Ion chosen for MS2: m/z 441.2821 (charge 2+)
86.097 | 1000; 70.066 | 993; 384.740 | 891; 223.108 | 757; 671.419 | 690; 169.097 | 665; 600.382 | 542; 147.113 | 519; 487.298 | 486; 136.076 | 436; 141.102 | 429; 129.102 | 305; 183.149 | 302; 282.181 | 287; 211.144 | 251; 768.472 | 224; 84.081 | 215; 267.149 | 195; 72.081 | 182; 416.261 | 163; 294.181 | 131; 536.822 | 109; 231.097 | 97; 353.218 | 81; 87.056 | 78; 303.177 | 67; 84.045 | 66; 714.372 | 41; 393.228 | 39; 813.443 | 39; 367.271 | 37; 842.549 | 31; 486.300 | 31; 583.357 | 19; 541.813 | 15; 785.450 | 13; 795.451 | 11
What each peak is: 303.18 y2 +QR, 416.26 y3 +L, 487.30 y4 +A, 600.38 y5 +L, 671.42 y6 +A, 768.47 y7 +P, 384.74 y7^2+, 211.14 b2 +LP, 282.18 b3 +A, 583.36 y5-NH3, 183.15 a2, 141.10 int. PA-CO, 169.10 int. PA, 353.22 int. PALA, 70.07 imm(P), 84.05 imm(Q-NH3), 86.10 imm(L/I)
Proposed peptides:
- LPALALQR 0.99
Modifications: none
Intensity explained: 69%
Backbone bonds with an ion: 6 of 7
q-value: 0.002

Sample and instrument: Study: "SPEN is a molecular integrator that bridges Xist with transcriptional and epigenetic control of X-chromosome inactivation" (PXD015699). Sample origin: Mus musculus. Experimental condition: material: nuclear extract; extract: GFP-trap immunoprecipitate. The digesting enzyme was trypsin. Mass spectrometer: Q Exactive HF-X. Fragmentation method: HCD.